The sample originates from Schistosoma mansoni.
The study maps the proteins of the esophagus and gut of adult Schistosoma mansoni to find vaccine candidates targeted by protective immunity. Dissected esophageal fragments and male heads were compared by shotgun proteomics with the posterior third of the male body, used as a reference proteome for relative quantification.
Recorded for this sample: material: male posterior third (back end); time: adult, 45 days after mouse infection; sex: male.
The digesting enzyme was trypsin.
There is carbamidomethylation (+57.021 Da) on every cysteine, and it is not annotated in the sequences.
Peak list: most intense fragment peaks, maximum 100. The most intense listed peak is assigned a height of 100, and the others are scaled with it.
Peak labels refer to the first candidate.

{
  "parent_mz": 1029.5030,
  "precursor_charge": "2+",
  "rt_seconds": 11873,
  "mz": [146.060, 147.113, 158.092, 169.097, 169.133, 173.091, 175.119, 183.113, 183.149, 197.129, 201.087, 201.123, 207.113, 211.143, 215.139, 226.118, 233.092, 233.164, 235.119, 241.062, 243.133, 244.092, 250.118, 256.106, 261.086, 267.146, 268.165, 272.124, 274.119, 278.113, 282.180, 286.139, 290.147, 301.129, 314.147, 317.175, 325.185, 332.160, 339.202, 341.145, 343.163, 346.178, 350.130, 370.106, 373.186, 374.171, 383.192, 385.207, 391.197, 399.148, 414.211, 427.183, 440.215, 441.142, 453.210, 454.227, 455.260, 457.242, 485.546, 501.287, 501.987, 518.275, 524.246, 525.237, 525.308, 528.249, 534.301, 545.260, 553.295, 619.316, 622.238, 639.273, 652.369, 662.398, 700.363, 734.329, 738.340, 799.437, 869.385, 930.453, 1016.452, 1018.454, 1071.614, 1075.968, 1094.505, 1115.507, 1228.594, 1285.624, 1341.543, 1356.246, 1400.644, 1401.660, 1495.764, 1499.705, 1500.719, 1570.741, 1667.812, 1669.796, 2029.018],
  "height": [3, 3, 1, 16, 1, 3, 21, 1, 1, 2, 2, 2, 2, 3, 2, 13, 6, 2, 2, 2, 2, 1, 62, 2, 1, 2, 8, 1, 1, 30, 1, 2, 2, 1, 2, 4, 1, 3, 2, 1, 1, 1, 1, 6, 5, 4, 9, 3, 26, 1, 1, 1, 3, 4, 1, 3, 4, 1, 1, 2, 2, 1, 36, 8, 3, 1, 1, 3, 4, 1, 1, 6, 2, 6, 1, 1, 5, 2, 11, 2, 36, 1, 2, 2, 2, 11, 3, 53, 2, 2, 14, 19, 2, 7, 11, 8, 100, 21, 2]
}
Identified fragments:
175.12	y1
290.15	y2
453.21	y3
524.25	y4
639.27	y5
738.34	y6
869.39	y7
1016.45	y8
1115.51	y9
1228.59	y10
1285.62	y11
1400.64	y12
1499.71	y13
1570.74	y14
1667.81	y15
278.11	b2
391.20	b3
158.09	y1-NH3
622.24	y5-NH3
261.09	b2-NH3
373.19	b3-H2O
374.17	b3-NH3
250.12	a2
169.10	internal-PA
183.15	internal-IP-CO
211.14	internal-IP
268.17	internal-PAV
272.12	internal-VDG
282.18	internal-IPA
286.14	internal-AVD
343.16	internal-AVDG
383.19	internal-PAVD
385.21	internal-VDGL
440.22	internal-PAVDG
553.30	internal-PAVDGL
1500.72	y13 isotope
Top candidate: NYIPAVDGLVFMVDAYDR
Estimated confidence: 0.99
Competing matches: none in contention
Mods: none
Elemental formula: C94H140N22O28S
Theoretical neutral mass: 2056.9928 Da
Cleavages seen: 16 of 17
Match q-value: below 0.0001